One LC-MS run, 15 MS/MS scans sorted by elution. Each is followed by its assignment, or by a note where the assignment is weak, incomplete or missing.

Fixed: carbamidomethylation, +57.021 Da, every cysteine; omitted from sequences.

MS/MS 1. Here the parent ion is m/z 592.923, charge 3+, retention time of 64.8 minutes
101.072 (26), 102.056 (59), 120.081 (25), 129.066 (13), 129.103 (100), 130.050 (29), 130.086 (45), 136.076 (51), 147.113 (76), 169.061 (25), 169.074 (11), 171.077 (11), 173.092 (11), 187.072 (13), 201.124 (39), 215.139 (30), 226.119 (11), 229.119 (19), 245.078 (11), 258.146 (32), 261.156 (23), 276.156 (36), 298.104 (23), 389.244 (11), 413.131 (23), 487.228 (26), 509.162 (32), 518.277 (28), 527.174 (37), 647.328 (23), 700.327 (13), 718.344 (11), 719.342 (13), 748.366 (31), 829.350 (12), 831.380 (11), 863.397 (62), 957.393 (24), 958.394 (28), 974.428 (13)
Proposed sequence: (-17.03)-QGEDNSTAQDTEELEK
Reliability: very strong
PTMs: cyclisation to pyroglutamate on the N-terminus
Bonds covered: 9 of 15
Residues the ladder does not order: Q1-G2, S6-Q9, D10-T11
Ions assigned: y1 147.113, y2 276.156, y3 389.244, y5 647.328, y7 863.397, b2 169.061, b3 298.104, b4 413.131, b5 527.174, y1-18 129.103, y1-17 130.086, y2-18 258.146, y8-17 974.428, y8-18(2+) 487.228, b5-18 509.162, int. TA 173.092, int. GE 187.072, int. ED 245.078, Q immonium 101.072, E immonium 102.056

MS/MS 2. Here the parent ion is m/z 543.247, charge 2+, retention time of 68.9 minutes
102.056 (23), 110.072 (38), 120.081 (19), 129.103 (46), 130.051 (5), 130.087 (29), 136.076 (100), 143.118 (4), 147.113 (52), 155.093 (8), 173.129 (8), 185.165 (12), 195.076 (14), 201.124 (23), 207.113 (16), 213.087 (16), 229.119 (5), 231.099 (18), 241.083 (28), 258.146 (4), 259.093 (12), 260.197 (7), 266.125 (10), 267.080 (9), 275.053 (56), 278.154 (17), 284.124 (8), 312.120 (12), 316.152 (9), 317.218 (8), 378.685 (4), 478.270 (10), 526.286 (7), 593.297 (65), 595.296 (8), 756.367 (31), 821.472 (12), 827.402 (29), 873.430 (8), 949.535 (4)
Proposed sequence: EEAYN(+0.98)SLMK
Reliability: very strong
PTMs: deamidation on N5
Bonds covered: 6 of 8
Residues the ladder does not order: S6-L7
Ions assigned: y1 147.113, y2 278.154, y4 478.270, y5 593.297, y6 756.367, y6(2+) 378.685, y7 827.402, b2 259.093, y1-18 129.103, y1-17 130.087, b2-18 241.083, b3-18 312.120, a1 102.056, a2 231.099, int. SL-28 173.129, int. SL 201.124, int. N(+0.98)SL 316.152, Y immonium 136.076

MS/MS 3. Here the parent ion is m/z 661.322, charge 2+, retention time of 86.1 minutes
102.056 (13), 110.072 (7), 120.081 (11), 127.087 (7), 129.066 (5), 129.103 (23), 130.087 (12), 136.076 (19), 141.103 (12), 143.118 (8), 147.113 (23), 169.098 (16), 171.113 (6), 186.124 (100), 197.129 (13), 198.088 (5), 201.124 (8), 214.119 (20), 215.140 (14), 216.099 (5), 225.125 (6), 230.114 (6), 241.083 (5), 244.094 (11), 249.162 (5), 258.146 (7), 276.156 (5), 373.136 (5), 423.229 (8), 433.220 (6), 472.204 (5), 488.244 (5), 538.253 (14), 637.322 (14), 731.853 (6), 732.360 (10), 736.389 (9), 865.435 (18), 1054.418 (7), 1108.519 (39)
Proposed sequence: NVN(+0.98)QEVVDFEK
Reliability: weak
Other possibilities: NVNQ(+0.98)EVVDFEK [very weak]
The peaks do not settle the modification site.
Ions assigned (top candidate): y1 147.113, y2 276.156, y3 423.229, y4 538.253, y5 637.322, y6 736.389, y7 865.435, y7(2+) 433.220, y9 1108.519, b2 214.119, y1-18 129.103, y1-17 130.087, y2-18 258.146, y8-18(2+) 488.244, a2 186.124, int. N(+0.98)Q-28 216.099, int. N(+0.98)Q 244.094, int. N(+0.98)QE 373.136, int. VN(+0.98)QE 472.204, E immonium 102.056, F immonium 120.081

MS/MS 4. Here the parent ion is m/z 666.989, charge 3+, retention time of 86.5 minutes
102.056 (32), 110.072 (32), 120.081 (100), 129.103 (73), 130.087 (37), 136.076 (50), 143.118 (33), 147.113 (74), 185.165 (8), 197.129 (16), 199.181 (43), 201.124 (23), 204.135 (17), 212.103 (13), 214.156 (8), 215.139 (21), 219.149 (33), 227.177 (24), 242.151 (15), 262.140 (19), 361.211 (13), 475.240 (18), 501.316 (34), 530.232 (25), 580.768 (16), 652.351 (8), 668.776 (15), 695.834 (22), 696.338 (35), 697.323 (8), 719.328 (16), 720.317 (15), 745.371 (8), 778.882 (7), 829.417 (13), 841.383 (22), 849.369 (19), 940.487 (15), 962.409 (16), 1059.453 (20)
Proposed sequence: ILVN(+0.98)HQSFPNEENDVDK
Reliability: weak
Other possibilities: ILVNHQ(+0.98)SFPNEENDVDK [very weak]
The peaks do not settle the modification site.
Ions assigned (top candidate): y1 147.113, y2 262.140, y3 361.211, y6 719.328, y8 962.409, y9 1059.453, y9(2+) 530.232, b2 227.177, b8 940.487, y1-18 129.103, y1-17 130.087, b12-18(2+) 696.338, a2 199.181, int. PN 212.103, E immonium 102.056, H immonium 110.072, F immonium 120.081

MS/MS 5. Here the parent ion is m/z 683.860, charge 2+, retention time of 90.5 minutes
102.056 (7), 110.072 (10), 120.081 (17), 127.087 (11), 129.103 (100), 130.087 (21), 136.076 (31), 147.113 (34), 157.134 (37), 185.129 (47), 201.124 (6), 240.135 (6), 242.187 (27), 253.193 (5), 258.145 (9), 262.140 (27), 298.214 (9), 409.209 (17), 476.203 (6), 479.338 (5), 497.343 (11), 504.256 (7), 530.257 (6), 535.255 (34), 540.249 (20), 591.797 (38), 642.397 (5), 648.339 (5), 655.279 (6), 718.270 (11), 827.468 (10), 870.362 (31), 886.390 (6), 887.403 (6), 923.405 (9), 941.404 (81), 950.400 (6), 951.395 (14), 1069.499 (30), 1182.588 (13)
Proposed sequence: ALLKASQDMFDK
Reliability: very strong
PTMs: none
Bonds covered: 10 of 11
Residues the ladder does not order: S6-Q7
Ions assigned: y1 147.113, y2 262.140, y3 409.209, y4 540.249, y5 655.279, y7 870.362, y8 941.404, y9 1069.499, y9(2+) 535.255, y10 1182.588, y10(2+) 591.797, y11(2+) 648.339, b2 185.129, b3 298.214, b5 497.343, b8 827.468, y1-18 129.103, y1-17 130.087, y8-18 923.405, b5-18 479.338, a2 157.134, int. LK 242.187, F immonium 120.081

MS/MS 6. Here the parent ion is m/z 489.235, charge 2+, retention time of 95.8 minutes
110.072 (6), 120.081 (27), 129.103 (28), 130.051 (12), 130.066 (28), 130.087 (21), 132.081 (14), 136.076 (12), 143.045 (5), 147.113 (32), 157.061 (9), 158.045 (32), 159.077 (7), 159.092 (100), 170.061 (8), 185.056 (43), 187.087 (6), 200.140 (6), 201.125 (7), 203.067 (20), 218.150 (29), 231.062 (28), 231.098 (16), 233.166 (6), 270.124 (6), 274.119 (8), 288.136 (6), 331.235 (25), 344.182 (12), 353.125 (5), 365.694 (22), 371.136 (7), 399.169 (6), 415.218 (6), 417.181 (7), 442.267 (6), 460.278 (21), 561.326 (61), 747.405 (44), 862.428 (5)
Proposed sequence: N(+0.98)DWTELAK
Reliability: very strong
PTMs: deamidation on N1
Bonds covered: 7 of 7
Residues the ladder does not order: none
Ions assigned: y1 147.113, y2 218.150, y3 331.235, y4 460.278, y5 561.326, y6 747.405, y7 862.428, b2 231.062, y1-18 129.103, y1-17 130.087, y2-18 200.140, y2-17 201.125, y4-18 442.267, y6-17(2+) 365.694, a2 203.067, int. TE 231.098, int. WT-18 270.124, int. WT 288.136, int. TEL 344.182, int. WTE-18 399.169, int. TELA 415.218, int. WTE 417.181, W immonium 159.092

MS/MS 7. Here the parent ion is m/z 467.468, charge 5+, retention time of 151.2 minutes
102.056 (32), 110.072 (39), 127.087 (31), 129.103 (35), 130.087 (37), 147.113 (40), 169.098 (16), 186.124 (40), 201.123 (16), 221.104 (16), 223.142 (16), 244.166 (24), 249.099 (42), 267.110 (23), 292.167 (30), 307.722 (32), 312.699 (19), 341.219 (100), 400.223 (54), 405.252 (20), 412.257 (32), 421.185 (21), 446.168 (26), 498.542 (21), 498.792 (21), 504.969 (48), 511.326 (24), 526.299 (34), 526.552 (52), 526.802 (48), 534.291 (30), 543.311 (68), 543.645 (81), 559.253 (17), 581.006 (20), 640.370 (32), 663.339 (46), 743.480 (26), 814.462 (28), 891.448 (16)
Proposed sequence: NVEHIIDSLRNEGIEVRLVK
Reliability: strong
PTMs: none
Bonds covered: 6 of 19
Residues the ladder does not order: N1-I5, S8-I14, V16-V19
Ions assigned: y1 147.113, y5(2+) 307.722, y6 743.480, y13(3+) 504.969, y14(2+) 814.462, y14(3+) 543.311, y15(3+) 581.006, y1-18 129.103, y1-17 130.087, a2 186.124, E immonium 102.056, H immonium 110.072, y14(3+) iso1 543.645

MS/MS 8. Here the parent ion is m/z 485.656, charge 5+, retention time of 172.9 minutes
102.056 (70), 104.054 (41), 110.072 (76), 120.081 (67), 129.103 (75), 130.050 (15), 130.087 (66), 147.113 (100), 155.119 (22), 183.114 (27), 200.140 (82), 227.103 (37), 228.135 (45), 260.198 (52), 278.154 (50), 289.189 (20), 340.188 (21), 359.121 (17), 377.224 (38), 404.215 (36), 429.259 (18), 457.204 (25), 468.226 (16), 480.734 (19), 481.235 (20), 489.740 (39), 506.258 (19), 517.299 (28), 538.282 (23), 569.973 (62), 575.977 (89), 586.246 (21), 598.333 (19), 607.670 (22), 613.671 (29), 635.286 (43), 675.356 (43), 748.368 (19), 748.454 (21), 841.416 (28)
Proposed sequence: NLNDEILDRIIHHTSFEVMK
Reliability: very strong
PTMs: none
Bonds covered: 10 of 19
Residues the ladder does not order: N1-L2, N3-D4, D8-H12, T14-E17
Ions assigned: y1 147.113, y2 278.154, y3 377.224, y7 841.416, y8(2+) 489.740, y13(3+) 538.282, y14(3+) 575.977, y15(3+) 613.671, b2 228.135, b4 457.204, b5 586.246, y1-18 129.103, y1-17 130.087, y8-18(2+) 480.734, a2 200.140, int. NDE 359.121, E immonium 102.056, M immonium 104.054, H immonium 110.072, F immonium 120.081, y8-18(2+) iso1 481.235

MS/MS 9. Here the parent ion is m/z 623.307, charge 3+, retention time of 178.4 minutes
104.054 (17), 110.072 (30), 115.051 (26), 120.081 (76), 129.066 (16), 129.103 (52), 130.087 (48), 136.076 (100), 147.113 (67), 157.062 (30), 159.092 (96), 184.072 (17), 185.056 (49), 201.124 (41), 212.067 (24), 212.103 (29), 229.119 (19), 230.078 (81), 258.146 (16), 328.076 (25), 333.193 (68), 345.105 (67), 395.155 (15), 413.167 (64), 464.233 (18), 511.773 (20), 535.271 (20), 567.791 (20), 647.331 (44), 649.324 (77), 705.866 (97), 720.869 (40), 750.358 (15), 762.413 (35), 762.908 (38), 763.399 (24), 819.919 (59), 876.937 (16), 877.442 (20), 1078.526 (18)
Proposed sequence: NN(+0.98)DLLYRDLSQAMWK
Reliability: weak
Other possibilities: N(+0.98)NDLLYRDLSQAMWK [weak]
The peaks do not settle the modification site.
Ions assigned (top candidate): y1 147.113, y2 333.193, y3 464.233, y4 535.271, y6 750.358, y9(2+) 567.791, y10(2+) 649.324, y11(2+) 705.866, y12(2+) 762.413, y13(2+) 819.919, y14(2+) 877.442, b2 230.078, b3 345.105, y1-18 129.103, y1-17 130.087, b2-18 212.067, b3-17 328.076, int. LS 201.124, int. DL 229.119, M immonium 104.054, Y immonium 136.076, W immonium 159.092, y12(2+) iso1 762.908

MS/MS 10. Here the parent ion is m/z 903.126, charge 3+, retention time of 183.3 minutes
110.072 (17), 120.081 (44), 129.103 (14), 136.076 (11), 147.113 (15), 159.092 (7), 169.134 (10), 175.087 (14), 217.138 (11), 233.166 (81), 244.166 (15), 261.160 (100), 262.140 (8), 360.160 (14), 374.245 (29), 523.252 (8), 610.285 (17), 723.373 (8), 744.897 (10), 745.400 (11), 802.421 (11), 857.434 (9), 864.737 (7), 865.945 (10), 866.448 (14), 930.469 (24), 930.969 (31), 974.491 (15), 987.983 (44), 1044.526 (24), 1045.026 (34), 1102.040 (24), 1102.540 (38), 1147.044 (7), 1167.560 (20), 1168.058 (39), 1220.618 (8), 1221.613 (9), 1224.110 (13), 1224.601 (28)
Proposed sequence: IFLMDLN(+0.98)EQNPRAQALEISGGFDK
Reliability: moderate
Other possibilities: IFLMDLNEQN(+0.98)PRAQALEISGGFDK [very weak]; IFLMDLNEQNPRAQ(+0.98)ALEISGGFDK [very weak]; IFLMDLNEQ(+0.98)NPRAQALEISGGFDK [very weak]
The peaks do not settle the modification site.
Ions assigned (top candidate): y1 147.113, y2 262.140, y5 523.252, y6 610.285, y7 723.373, y14(2+) 744.897, y16(2+) 865.945, y17(2+) 930.469, y18(2+) 987.983, y19(2+) 1044.526, y20(2+) 1102.040, y21(2+) 1167.560, y22(2+) 1224.110, b2 261.160, b3 374.245, y1-18 129.103, y16-17(2+) 857.434, a2 233.166, int. LMD 360.160, F immonium 120.081, y14(2+) iso1 745.400, y16(2+) iso1 866.448, y17(2+) iso1 930.969, y19(2+) iso1 1045.026, y20(2+) iso1 1102.540, y21(2+) iso1 1168.058

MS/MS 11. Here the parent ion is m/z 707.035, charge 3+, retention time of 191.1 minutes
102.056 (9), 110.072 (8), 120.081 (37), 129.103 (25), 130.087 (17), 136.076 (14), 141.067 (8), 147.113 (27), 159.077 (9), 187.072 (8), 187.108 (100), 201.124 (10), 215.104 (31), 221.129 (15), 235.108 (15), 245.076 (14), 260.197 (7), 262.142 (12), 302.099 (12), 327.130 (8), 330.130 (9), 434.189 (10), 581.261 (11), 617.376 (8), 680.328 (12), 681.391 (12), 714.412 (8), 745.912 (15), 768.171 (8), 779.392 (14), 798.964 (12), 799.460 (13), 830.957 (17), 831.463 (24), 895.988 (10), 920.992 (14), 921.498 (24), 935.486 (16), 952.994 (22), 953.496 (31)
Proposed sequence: DVDEGLEAAERIGFPLM(+15.99)IK
Reliability: strong
PTMs: oxidation on M17
Bonds covered: 8 of 18
Residues the ladder does not order: D1-V2, G5-L6, A8-F14, P15-M17
Ions assigned: y1 147.113, y2 260.197, y5 617.376, y12(2+) 681.391, y13(2+) 745.912, y15(2+) 830.957, y17(2+) 952.994, b2 215.104, b3 330.130, y1-18 129.103, y1-17 130.087, y15-64(2+) 798.964, y17-64(2+) 920.992, a2 187.108, int. EG-28 159.077, int. EG 187.072, int. DE 245.076, int. DEG 302.099, E immonium 102.056, F immonium 120.081, y15-64(2+) iso1 799.460, y15(2+) iso1 831.463, y17-64(2+) iso1 921.498, y17(2+) iso1 953.496

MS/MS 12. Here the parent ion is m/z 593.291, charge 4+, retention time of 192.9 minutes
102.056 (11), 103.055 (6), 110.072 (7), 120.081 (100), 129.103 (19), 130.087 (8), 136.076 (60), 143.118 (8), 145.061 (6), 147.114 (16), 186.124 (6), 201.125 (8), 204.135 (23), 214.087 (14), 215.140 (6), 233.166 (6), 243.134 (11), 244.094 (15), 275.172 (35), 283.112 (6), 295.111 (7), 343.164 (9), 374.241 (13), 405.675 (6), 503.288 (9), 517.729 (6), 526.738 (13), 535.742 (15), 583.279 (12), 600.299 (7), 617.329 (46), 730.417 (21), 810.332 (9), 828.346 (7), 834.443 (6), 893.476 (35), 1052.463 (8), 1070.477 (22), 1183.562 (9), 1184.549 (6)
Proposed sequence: DGTTHQTSLELFM(+15.99)YLNEVAGK
Reliability: very strong
PTMs: oxidation on M13
Bonds covered: 11 of 20
Residues the ladder does not order: D1-S8, L9-E10, F12-M13
Ions assigned: y1 147.114, y2 204.135, y3 275.172, y4 374.241, y5 503.288, y6 617.329, y7 730.417, y8 893.476, b8 828.346, b10 1070.477, b10(2+) 535.742, b11 1183.562, y1-18 129.103, y1-17 130.087, y2-18 186.124, y6-17 600.299, b8-18(2+) 405.675, b10-18 1052.463, b10-18(2+) 526.738, b11-18(2+) 583.279, a2 145.061, int. SL 201.125, int. LE-28 215.140, int. LE 243.134, int. NE 244.094, int. FM(+15.99) 295.111, int. NEV 343.164, E immonium 102.056, H immonium 110.072, F immonium 120.081, Y immonium 136.076

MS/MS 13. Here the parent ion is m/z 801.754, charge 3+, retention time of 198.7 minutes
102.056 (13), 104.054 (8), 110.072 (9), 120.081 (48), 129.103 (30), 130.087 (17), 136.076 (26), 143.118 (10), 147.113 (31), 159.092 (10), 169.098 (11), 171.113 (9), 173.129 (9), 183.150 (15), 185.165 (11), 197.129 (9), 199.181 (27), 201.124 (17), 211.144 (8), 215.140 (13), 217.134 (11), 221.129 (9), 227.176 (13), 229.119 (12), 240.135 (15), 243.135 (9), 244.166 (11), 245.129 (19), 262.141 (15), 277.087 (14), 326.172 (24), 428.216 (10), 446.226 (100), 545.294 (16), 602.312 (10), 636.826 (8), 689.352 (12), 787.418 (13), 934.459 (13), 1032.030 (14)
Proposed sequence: LLPLDTYVESPAAVM(+15.99)ELVPSDK
Reliability: strong
PTMs: oxidation on M15
Bonds covered: 8 of 21
Residues the ladder does not order: P3-S10, P11-V14, E16-L17, P19-S20
Ions assigned: y1 147.113, y2 262.141, y4 446.226, y5 545.294, y7 787.418, y8 934.459, y12(2+) 636.826, b2 227.176, y1-18 129.103, y1-17 130.087, y4-18 428.216, a2 199.181, int. AV-28 143.118, int. PA 169.098, int. AV 171.113, int. LP-28 183.150, int. VP 197.129, int. LD-28 201.124, int. LP 211.144, int. EL-28 215.140, int. LD 229.119, int. PAA 240.135, int. EL 243.135, int. M(+15.99)E 277.087, int. PLD 326.172, int. PLDTYV 689.352, E immonium 102.056, M immonium 104.054, Y immonium 136.076

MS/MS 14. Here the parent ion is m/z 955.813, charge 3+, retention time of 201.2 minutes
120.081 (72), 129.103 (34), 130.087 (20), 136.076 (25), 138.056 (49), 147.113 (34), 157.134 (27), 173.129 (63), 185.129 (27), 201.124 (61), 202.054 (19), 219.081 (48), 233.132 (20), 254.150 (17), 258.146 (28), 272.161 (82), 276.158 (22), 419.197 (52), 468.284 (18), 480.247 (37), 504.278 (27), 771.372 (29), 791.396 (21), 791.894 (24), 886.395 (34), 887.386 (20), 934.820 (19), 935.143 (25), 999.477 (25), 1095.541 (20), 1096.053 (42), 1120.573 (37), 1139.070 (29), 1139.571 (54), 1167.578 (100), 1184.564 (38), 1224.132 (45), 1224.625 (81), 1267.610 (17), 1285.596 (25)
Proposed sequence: SLAM(+15.99)LGSSEDNTALSRALSQLAEVEEK
Reliability: strong
PTMs: oxidation on M4
Bonds covered: 7 of 26
Residues the ladder does not order: S1-L2, S7-E25
Ions assigned: y1 147.113, y2 276.158, y21(2+) 1139.070, y22(2+) 1167.578, y23(2+) 1224.132, b2 201.124, b3 272.161, b4 419.197, y1-18 129.103, y1-17 130.087, y2-18 258.146, b3-18 254.150, b5-64 468.284, a2 173.129, y21(2+) iso1 1139.571, y23(2+) iso1 1224.625

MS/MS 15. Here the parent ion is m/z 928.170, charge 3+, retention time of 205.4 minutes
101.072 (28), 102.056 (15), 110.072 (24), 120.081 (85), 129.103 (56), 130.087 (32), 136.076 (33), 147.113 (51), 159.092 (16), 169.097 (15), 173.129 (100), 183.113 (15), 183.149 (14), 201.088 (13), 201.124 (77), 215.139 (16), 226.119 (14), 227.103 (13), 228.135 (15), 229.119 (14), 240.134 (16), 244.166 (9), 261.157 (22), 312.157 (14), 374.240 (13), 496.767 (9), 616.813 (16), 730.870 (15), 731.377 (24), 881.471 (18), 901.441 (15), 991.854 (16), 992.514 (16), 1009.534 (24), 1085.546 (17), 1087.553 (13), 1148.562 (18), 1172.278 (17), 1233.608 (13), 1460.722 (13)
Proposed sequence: SLIGVRN(+0.98)ENTFLDLTVQQIEHLNK
Reliability: weak
Other possibilities: SLIGVRNEN(+0.98)TFLDLTVQQIEHLNK [very weak]
The peaks do not settle the modification site.
Ions assigned (top candidate): y1 147.113, y2 261.157, y3 374.240, y7 881.471, y8 1009.534, b2 201.124, b10 1085.546, b11(2+) 616.813, b13 1460.722, b13(2+) 730.870, y1-18 129.103, y1-17 130.087, y5-17(2+) 312.157, y8-17 992.514, y8-17(2+) 496.767, y19-17(2+) 1148.562, b2-18 183.113, a2 173.129, int. LT 215.139, int. VQ 228.135, int. LD 229.119, Q immonium 101.072, E immonium 102.056, H immonium 110.072, F immonium 120.081, b13(2+) iso1 731.377

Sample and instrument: Sample organism: Homo sapiens. Experimental condition: method: Q Exactive, LC-MS/MS. Proteins were digested with trypsin. Fragmentation technique: HCD.